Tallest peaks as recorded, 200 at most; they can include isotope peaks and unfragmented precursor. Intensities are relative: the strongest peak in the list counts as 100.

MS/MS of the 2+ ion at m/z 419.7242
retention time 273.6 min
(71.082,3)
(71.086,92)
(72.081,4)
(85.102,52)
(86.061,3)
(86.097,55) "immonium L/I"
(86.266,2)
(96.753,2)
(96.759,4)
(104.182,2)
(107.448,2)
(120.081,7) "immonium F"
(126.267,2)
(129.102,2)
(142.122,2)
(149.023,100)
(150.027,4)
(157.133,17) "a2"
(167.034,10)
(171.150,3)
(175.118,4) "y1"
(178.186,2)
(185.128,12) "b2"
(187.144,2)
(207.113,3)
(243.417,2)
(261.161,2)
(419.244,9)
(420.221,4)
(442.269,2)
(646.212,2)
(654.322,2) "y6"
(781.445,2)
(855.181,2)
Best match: LASFSSAR
Posterior probability: 75%

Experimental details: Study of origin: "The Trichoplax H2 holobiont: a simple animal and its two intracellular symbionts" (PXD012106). Sample from Trichoplax sp. H2. Conditions of this sample: material: whole animals. The sample was digested using trypsin. Run on Q Exactive, fragmented with HCD.